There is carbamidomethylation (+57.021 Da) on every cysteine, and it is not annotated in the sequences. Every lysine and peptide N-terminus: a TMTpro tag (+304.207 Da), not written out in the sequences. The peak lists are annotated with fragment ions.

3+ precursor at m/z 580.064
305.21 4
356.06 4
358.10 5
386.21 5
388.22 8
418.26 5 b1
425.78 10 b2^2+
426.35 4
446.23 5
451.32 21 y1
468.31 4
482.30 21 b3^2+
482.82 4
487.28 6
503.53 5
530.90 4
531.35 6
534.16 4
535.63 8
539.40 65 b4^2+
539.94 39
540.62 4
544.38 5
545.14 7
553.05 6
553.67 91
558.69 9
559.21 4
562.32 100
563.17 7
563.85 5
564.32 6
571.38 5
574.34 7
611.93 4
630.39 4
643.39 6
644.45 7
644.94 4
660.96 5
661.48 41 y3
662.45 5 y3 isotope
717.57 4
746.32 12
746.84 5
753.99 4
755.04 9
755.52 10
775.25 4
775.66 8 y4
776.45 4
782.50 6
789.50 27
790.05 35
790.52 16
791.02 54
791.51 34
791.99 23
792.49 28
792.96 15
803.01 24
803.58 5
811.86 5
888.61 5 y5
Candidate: LKLNPLK
Match confidence: confident
Modified residues: only the fixed ones
Chemical formula: C63[13C]21H147N13[15N]6O18
Bonds covered: 5 of 6
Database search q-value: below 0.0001
Protein match: Amidophosphoribosyltransferase (purF, A0A291QBS5)
Position in protein: 414-420
Order taken from the database: P5-L6

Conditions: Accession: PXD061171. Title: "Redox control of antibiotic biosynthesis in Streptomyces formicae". Organism of origin: Streptomyces formicae. Sample conditions: material: whole-cell biomass; medium: SFM agar; time: 5 days growth. Digestion was done with trypsin. Peptides were fragmented with CID and the spectra were recorded on Orbitrap Eclipse. Fragments were measured at unit resolution, so match them within 0.5 m/z.